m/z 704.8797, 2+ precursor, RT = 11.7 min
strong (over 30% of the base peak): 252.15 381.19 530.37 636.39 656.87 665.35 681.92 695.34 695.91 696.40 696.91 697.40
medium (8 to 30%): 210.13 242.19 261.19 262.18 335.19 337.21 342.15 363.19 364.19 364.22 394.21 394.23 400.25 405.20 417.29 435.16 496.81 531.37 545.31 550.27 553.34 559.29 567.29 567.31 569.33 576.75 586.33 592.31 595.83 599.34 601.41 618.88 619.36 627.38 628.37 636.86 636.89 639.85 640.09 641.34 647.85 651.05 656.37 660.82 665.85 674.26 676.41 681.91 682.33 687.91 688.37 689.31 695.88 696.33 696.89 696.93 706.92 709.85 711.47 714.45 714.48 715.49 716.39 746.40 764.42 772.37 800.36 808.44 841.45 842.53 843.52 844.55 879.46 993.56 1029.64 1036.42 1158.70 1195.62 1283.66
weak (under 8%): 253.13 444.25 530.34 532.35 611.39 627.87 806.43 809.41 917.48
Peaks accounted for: 417.29 y_3 +IER | 530.37 y_4 +L | 601.41 y_5 +A | 714.48 y_6 +I | 842.53 y_7 +Q | 636.39 y_10^2 +NEK(cm) | 252.15 b_2 +HN | 381.19 b_3 +E | 567.29 b_4 +K(cm) | 695.34 b_5 +Q | 808.44 b_6 +I | 879.46 b_7 +A | 400.25 y_3-NH3 | 363.19 b_3-H2O | 550.27 b_4-NH3 | 695.91 p-H2O^2 | 531.37 y_4 13C | 809.41 b_6 13C | 843.52 y_7 13C
Ranking:
* HNEK(cm)QIALIER 75%
* anything else 25%

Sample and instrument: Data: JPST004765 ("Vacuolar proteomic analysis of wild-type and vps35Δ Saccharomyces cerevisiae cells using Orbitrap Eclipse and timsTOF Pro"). Sample origin: Saccharomyces cerevisiae. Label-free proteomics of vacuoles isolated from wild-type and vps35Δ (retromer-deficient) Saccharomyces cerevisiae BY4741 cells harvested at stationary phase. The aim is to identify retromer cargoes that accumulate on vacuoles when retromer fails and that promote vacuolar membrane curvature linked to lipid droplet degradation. Sample conditions: strain: BY4741; material: isolated vacuoles; genotype: vps35 deletion; time: stationary phase. Digestion of the proteins employed trypsin. Fragment masses are of low resolution, good to about 0.5 m/z.